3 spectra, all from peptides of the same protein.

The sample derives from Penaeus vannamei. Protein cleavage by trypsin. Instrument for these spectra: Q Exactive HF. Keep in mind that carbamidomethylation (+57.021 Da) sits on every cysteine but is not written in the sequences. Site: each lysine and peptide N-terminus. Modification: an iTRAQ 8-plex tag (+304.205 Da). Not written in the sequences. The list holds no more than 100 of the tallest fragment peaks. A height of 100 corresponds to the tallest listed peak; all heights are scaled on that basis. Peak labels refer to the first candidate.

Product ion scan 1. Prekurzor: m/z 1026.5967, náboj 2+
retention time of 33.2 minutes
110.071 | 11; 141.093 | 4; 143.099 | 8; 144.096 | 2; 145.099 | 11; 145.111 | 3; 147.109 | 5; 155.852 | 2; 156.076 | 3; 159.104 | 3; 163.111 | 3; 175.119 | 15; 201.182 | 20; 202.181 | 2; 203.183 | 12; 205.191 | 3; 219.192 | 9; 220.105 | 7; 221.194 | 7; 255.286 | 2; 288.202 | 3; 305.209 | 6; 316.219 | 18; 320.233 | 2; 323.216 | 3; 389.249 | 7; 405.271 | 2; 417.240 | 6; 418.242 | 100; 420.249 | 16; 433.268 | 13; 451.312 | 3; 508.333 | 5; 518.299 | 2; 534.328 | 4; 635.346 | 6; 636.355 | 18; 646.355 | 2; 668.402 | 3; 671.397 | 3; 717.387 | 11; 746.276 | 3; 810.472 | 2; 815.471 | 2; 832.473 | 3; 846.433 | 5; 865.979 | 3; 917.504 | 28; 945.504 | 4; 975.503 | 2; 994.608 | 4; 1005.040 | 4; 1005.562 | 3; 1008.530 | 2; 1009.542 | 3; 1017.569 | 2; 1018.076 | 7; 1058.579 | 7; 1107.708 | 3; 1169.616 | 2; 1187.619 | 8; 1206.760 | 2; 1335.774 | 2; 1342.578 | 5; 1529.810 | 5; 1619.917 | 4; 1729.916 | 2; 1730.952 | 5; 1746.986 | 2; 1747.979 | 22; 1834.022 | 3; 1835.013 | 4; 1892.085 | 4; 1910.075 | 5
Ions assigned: y1 = 175.12, y2 = 288.20, y3 = 389.25, y4 = 518.30, y5 = 646.36, y6 = 717.39, y7 = 846.43, y8 = 945.50, y9 = 1058.58, y10 = 1187.62, y11 = 1619.92, y11^2 = 810.47, b1 = 433.27, b3 = 994.61, b4 = 1107.71, b5 = 1206.76, b6^2 = 668.40, b9^2 = 832.47, y10-18 = 1169.62, b10-18 = 1746.99, b10-17 = 1747.98, a1 = 405.27, precursor-17^2 = 1018.08, intact tag = 305.21
Proposed peptides:
1. QKELVEAQETIR 99%

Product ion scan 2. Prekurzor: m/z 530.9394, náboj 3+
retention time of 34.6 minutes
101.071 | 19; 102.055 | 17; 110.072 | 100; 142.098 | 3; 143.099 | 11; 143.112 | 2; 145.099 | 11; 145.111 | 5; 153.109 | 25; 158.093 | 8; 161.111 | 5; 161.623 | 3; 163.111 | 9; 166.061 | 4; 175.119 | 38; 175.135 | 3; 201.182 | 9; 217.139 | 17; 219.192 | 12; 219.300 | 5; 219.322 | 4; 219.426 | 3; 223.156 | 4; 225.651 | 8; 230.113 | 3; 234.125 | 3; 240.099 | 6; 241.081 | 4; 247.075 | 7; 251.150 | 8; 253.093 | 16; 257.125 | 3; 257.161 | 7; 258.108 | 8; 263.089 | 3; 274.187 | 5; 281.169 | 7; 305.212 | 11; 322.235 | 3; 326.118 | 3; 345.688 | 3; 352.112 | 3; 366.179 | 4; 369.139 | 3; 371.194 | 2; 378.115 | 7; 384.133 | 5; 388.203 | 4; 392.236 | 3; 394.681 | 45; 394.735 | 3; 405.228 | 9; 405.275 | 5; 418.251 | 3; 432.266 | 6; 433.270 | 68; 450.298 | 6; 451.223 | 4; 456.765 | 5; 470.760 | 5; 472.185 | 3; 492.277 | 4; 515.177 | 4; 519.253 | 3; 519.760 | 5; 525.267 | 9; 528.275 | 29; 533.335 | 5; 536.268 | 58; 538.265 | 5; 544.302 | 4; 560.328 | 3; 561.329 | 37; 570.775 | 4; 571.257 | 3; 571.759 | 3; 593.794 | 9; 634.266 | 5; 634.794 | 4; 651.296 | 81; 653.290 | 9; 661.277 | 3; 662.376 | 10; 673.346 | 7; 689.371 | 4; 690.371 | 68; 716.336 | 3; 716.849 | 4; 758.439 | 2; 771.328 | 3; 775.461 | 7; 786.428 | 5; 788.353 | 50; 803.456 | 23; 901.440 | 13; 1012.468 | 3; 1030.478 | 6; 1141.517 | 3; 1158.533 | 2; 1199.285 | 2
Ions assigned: y1 = 175.12, y2 = 274.19, y3 = 405.23, y4 = 536.27, y5 = 651.30, y6 = 788.35, y6^2 = 394.68, y7 = 901.44, y7^2 = 451.22, y8 = 1030.48, y9 = 1158.53, b1 = 433.27, b2 = 561.33, b3 = 690.37, b4 = 803.46, b5^2 = 470.76, b6^2 = 528.28, b7^2 = 593.79, y1-17 = 158.09, y2-17 = 257.16, y3-17 = 388.20, y5-17 = 634.27, y6-17 = 771.33, y8-18 = 1012.47, y9-17 = 1141.52, y9-17^2 = 571.26, b2-17 = 544.30, b3-17 = 673.35, b4-17 = 786.43, b6-17^2 = 519.76, a1 = 405.28, a2 = 533.34, a3 = 662.38, a4 = 775.46, precursor-17^3 = 525.27, LH-28 internal = 223.16, QE-28 internal = 230.11, QE-18 internal = 240.10, DM internal = 247.08, LH internal = 251.15, HD internal = 253.09, QE internal = 258.11, MM internal = 263.09, LHD internal = 366.18, QEL internal = 371.19, DMM internal = 378.12, HDM internal = 384.13, HDMM internal = 515.18, Q immonium = 101.07, E immonium = 102.06, H immonium = 110.07, intact tag = 305.21, y9-17^2 iso1 = 571.76
Proposed peptides:
1. QQELHDMMVR 99%

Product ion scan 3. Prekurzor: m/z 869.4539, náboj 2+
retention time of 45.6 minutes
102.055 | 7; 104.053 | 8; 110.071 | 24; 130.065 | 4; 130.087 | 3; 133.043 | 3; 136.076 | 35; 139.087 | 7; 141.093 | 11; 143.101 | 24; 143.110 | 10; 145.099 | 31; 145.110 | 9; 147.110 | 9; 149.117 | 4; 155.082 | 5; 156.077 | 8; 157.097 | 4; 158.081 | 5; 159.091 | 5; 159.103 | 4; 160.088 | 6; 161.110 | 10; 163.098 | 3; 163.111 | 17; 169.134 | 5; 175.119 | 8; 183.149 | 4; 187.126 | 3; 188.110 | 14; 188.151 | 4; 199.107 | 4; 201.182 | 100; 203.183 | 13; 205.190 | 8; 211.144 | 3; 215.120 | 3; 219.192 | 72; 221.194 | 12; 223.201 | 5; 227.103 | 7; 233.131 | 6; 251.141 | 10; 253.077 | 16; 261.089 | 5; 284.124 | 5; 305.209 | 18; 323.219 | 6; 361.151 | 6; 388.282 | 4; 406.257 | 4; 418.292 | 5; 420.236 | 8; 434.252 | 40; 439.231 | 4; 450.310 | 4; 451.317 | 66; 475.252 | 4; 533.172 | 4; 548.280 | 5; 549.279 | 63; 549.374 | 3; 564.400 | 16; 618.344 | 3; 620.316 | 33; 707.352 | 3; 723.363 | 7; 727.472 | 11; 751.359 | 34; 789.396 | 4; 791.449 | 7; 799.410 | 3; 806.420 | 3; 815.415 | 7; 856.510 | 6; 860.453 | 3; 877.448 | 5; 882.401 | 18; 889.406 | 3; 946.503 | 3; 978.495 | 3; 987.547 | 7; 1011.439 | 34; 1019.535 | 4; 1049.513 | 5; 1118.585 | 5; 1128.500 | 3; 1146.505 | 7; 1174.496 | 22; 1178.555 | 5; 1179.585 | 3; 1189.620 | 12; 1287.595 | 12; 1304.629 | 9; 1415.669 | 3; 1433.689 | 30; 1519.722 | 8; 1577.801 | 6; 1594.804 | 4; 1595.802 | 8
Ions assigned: y1 = 451.32, y2 = 564.40, y3 = 727.47, y4 = 856.51, y5 = 987.55, y6 = 1118.59, y7 = 1189.62, y8 = 1304.63, b1 = 434.25, b2 = 549.28, b3 = 620.32, b4 = 751.36, b5 = 882.40, b6 = 1011.44, b7 = 1174.50, b8 = 1287.60, a1 = 406.26, a4 = 723.36, a7 = 1146.51, precursor-18^2 = 860.45, E immonium = 102.06, M immonium = 104.05, Y immonium = 136.08, intact tag = 305.21
Proposed peptides:
1. EDAMMEYLK 99%

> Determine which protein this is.
Moesin/ezrin/radixin homolog 1 (C7M84_016573, A0A3R7PAT7).

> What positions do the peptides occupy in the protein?
EDAMMEYLK (284-292), QKELVEAQETIR (454-465), QQELHDMMVR (485-494).

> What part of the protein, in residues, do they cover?
The peptides include 31 of the 671 residues of the protein (5%).